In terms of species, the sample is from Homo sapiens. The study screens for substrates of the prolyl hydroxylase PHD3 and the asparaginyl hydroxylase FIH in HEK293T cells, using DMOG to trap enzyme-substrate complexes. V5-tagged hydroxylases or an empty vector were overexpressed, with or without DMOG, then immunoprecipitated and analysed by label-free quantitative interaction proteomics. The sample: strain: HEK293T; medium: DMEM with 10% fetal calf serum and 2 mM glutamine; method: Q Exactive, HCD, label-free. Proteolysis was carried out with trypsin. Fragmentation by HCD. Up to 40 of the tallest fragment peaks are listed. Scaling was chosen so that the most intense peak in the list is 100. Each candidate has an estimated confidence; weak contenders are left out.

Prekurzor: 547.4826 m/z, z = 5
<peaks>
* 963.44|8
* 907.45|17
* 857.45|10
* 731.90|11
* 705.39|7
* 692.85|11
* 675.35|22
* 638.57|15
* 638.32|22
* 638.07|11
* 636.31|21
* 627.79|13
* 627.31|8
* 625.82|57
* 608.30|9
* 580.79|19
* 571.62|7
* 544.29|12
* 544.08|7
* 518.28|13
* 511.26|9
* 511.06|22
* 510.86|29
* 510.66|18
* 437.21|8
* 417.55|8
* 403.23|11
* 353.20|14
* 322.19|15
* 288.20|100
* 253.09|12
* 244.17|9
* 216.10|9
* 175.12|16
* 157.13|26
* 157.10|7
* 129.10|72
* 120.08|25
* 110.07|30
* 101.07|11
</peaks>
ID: ALHDTGKFTDGQLVSQKSDSSKDIR (strong)
Elemental formula: C115H189N35O42; Error: +1.3 ppm; Explained intensity: 72%; Protein: Egl nine homolog 1 (EGLN1, Q9GZT9); Protein positions: 228-252
Annotated peaks: 101.07 imm. Q | 110.07 imm. H | 120.08 imm. F | 157.13 a2 | 175.12 y1 | 216.10 int(SQ) | 253.09 int(HD) | 288.20 y2 | 322.19 b3 | 353.20 y6++ | 403.23 y3 | 417.55 y11+++ | 437.21 b4 | 510.66 y23^5 | 510.86 y23^5 M+1 | 511.06 y23^5 M+2 | 511.26 y23^5 M+3 | 518.28 y9++ | 625.82 y11++ | 627.79 b12-NH3++ | 636.31 b12++ | 675.35 y12++ | 692.85 b13++ | 705.39 y6 | 731.90 y13++ | 907.45 y8